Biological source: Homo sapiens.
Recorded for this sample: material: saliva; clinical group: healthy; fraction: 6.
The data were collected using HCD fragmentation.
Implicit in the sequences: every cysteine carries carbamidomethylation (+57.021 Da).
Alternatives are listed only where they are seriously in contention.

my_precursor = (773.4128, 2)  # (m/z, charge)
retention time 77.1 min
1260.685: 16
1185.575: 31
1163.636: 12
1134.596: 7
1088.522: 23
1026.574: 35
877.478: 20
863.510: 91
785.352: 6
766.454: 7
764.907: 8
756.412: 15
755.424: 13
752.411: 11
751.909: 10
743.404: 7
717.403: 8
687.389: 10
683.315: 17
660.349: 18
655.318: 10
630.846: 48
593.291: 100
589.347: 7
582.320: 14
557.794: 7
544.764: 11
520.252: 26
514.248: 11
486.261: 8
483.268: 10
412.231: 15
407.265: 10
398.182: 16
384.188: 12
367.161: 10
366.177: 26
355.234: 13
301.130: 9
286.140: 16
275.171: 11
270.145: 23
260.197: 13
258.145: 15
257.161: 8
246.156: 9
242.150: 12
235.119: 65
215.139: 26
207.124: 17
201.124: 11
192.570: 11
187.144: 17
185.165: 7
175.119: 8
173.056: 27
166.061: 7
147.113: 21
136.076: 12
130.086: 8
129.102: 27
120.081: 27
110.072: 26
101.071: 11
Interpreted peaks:
Q immonium	101.071
H immonium	110.072
y_1-H2O	129.102
y_1-NH3	130.086
Y immonium	136.076
y_1	147.113
b_1	173.056
y_2-H2O	257.161
a_2	258.145
y_2	275.171
b_2	286.140
int. GLLA	355.234
int. PHY	398.182
y_3	412.231
y_4	483.268
b_4	520.252
y_10++	582.320
int. PGLLAH	589.347
y_11++	630.846
a_5	655.318
b_5	683.315
y_12++	687.389
y_7	766.454
y_8	863.510
y_9	1026.574
b_10	1134.596
y_10	1163.636
y_11	1260.685
Best hit: [+43.0058]-ELPHYPGLLAHQK
Estimated confidence: 99%
Calculated mass: 1544.8100 Da; Mass error: +0.7 ppm; Intensity explained: 46%; Backbone bonds with an ion: 10 of 12; From protein: Mucin-7 (MUC7, Q8TAX7); Neutral mass: 1544.811 Da; Order not fixed by the main ion series: G7-L9